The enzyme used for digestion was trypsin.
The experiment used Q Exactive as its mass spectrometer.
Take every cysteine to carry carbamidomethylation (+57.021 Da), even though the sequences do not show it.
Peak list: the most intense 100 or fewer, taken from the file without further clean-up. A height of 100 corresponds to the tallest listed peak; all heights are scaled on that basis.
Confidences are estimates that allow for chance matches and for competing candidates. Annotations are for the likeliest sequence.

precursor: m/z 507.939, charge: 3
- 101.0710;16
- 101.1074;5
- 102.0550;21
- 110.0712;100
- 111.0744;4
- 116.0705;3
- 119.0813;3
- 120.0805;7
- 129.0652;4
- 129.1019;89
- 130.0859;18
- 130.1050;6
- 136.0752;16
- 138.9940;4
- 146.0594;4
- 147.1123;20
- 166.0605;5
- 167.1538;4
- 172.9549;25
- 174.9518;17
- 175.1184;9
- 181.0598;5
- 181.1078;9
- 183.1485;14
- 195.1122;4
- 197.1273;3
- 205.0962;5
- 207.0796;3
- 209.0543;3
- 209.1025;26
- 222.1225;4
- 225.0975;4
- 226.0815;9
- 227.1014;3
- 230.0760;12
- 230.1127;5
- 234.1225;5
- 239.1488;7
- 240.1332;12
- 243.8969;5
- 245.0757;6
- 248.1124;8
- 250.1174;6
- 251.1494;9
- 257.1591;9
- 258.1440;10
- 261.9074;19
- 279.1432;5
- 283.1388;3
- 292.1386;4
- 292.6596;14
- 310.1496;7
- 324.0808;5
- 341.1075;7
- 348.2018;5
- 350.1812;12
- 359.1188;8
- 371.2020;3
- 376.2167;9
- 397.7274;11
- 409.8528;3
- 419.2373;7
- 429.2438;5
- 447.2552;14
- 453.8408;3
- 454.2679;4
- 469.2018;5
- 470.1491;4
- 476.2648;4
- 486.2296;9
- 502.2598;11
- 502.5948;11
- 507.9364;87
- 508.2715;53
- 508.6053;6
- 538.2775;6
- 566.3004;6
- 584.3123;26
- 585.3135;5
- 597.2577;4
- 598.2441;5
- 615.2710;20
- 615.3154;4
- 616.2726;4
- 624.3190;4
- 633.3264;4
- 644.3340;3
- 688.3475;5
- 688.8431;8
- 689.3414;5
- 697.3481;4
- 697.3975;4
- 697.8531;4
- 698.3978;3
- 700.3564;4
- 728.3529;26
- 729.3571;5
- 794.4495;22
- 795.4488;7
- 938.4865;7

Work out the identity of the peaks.
immonium H = 110.07; y1-H2O = 129.10; p^3 = 507.94; p^3 isotope = 508.27; b6 = 728.35; internal HA = 209.10; y5 = 584.31; y7 = 794.45; immonium E = 102.06; b5 = 615.27; y1 = 147.11; y1-NH3 = 130.09; immonium Q = 101.07; y5^2 = 292.66; y4 = 447.26; b2-NH3 = 240.13; internal ND = 230.08; p-NH3^3 = 502.26; y7^2 = 397.73; p-NH3^3 isotope = 502.59; y2-NH3 = 258.14; b2 = 257.16; y3 = 376.22; internal HA-CO = 181.11; b4 = 486.23; internal IH = 251.15; internal NDE = 359.12; y12-NH3^2 = 688.84; b2-H2O^2 = 120.08; internal HAT = 310.15; y7 isotope = 795.45; b2-H2O = 239.15; internal NDE-H2O = 341.11; internal PIHA = 419.24; b8 = 938.49; y5-H2O = 566.30; b9^2 = 538.28; p^3 2nd isotope = 508.61; internal DE = 245.08; y1-H2O isotope = 130.11; y5 isotope = 585.31; b12^2 = 688.35; y12-NH3^2 isotope = 689.34; b5-NH3 = 598.24; b4-NH3 = 469.20; internal PIH = 348.20; a1 = 101.11; y4-H2O = 429.24; b6 isotope = 729.36; internal TQ = 230.11; b11^2 = 624.32; y6 = 697.40; immonium H isotope = 111.07; internal HAT-H2O = 292.14; a6 = 700.36; b5-H2O = 597.26; b5 isotope = 616.27; y8^2 = 454.27; b11-H2O^2 = 615.32; y12^2 isotope = 697.85; y12^2 = 697.35; y11^2 = 633.33; y6 isotope = 698.40; b3 = 371.20

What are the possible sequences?
KQNDELPIHATQK (near certain)

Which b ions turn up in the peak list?
b2, b3, b4, b5, b6, b8, b9, b11 and b12.

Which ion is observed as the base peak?
m/z 110.0712 is assigned as immonium H, that is, the immonium ion of histidine.

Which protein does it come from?
UNC-52/Perlecan, putative (Bm8494, A0A4E9FES7), residues 1663 to 1675.